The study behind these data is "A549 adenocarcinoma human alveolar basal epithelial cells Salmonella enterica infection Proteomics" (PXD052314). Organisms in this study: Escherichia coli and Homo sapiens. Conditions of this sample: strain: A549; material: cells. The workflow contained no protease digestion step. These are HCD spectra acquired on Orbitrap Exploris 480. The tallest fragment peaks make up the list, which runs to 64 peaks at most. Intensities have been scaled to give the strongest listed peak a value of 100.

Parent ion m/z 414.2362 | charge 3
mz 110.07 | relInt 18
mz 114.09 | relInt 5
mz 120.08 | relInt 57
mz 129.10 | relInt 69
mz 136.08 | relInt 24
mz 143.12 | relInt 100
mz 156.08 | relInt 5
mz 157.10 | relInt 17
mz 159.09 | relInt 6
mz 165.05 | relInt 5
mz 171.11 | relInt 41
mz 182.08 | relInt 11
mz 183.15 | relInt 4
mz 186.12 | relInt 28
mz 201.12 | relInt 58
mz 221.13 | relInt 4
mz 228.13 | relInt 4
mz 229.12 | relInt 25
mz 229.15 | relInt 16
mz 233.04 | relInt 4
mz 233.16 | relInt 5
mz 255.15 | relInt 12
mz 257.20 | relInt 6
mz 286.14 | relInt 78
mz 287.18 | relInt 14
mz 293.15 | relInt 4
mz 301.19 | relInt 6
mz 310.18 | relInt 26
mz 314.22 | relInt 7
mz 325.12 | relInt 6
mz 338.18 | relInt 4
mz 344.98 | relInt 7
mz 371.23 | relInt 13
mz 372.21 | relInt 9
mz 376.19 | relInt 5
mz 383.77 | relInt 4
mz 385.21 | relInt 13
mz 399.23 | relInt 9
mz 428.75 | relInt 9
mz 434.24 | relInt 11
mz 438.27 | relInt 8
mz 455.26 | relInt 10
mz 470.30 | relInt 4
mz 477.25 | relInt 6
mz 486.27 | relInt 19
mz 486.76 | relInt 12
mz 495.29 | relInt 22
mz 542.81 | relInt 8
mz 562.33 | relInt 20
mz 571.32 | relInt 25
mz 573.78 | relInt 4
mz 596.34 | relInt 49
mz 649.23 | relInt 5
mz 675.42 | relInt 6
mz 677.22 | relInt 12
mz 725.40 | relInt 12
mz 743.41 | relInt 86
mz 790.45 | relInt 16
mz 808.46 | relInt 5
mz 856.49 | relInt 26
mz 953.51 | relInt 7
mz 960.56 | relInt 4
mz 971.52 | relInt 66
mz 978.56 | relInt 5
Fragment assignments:
  182.08 y1
  310.18 y2
  438.27 y3
  495.29 y4
  596.34 y5
  743.41 y6
  372.21 y6²⁺
  856.49 y7
  428.75 y7²⁺
  971.52 y8
  486.27 y8²⁺
  542.81 y9²⁺
  571.32 y10²⁺
  157.10 b2
  385.21 b4
  293.15 y2-NH3
  725.40 y6-H2O
  953.51 y8-H2O
  129.10 a2
  143.12 int. GI-CO
  171.11 int. GI
  186.12 int. GK
  201.12 int. ID-CO
  229.12 int. ID
  257.20 int. KK
  286.14 int. GID
  314.22 int. GKK
  376.19 int. DIF
  399.23 int. GIDI
  434.24 int. FTGK
  120.08 imm F
  136.08 imm Y
Call: VGIDIFTGKKY
Estimated confidence: 0.99
Monoisotopic mass: 1239.6863 Da
Bond coverage: 10 of 10
Observed mass: 1239.687 Da